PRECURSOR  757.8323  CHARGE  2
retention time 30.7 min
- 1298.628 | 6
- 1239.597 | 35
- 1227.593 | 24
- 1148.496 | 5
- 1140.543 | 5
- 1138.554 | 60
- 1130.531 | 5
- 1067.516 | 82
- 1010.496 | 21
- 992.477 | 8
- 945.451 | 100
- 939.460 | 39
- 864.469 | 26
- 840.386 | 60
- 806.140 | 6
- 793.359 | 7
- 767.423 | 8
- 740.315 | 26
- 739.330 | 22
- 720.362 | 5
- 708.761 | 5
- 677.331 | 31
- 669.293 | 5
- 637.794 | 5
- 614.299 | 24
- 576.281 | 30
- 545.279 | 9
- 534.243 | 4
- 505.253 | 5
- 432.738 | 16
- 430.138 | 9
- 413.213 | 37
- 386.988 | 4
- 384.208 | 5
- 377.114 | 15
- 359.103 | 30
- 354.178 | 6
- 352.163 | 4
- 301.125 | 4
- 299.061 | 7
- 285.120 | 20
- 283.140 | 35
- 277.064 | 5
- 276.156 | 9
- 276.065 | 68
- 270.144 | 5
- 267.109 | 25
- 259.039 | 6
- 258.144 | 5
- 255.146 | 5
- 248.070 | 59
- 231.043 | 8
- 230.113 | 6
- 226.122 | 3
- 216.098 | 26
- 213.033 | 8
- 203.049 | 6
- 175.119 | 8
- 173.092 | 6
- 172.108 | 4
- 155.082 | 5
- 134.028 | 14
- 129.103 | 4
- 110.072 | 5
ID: N(+0.98)C(+57.02)TAGAVYTYHEK
Probability correct: 0.99
Close rivals: none in contention
Mods: deamidation on N1 and carbamidomethylation on C2 | Precursor mass error: -0.5 ppm | Intensity explained: 57% | Bond coverage: 10 of 12 | Source protein: Nitric oxide synthase-interacting protein (NOSIP, Q9Y314) | Residues: 7-19 | Organism: Homo sapiens | Precursor neutral mass: 1513.650 Da | Order taken from the database: N1-C2, E12-K13
Matched peaks: {"276.16": "y2", "413.21": "y3", "576.28": "y4", "677.33": "y5", "840.39": "y6", "939.46": "y7", "1010.50": "y8", "1067.52": "y9", "1138.55": "y10", "1239.60": "y11", "276.07": "b2", "377.11": "b3", "129.10": "y1-H2O", "258.14": "y2-H2O", "992.48": "y8-H2O", "259.04": "b2-NH3", "359.10": "b3-H2O", "430.14": "b4-H2O", "248.07": "a2", "155.08": "int. TA-H2O", "173.09": "int. TA", "230.11": "int. TAG", "267.11": "int. HE", "110.07": "imm. H"}

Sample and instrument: Organism(s): Homo sapiens. Protein digestion was performed with trypsin. Fragmentation mode: HCD.